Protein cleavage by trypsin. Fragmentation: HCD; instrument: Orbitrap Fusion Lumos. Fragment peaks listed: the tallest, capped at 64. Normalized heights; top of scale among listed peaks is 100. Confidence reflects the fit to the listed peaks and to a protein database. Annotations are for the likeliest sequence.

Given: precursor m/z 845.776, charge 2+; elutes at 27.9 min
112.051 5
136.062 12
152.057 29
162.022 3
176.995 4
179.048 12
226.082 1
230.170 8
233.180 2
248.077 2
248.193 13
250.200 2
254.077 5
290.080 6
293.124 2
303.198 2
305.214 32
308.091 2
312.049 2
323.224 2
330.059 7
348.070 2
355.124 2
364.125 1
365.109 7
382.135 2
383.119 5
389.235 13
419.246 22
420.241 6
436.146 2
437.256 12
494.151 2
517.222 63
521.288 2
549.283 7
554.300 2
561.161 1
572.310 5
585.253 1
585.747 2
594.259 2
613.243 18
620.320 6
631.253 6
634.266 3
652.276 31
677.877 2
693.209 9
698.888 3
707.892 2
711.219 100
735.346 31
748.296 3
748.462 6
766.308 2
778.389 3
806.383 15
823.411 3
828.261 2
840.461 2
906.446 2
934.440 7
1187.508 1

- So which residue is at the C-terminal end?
  C (cysteine).

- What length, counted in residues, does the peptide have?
  It has 11 residues.

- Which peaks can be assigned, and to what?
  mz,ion
305.214,intact tag
735.346,b4
806.383,b5
179.048,y1
934.440,b6
549.283,b2
290.080,y2-18
620.320,b3
420.241,b1
778.389,a5
308.091,y2
521.288,a2
906.446,a6

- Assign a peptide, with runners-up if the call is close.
  (+304.21)-DEADAQS(+79.97)S(+79.97)DEC(+57.02) [99%]

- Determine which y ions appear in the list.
  y1 and y2.

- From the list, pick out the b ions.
  b1, b2, b3, b4, b5 and b6.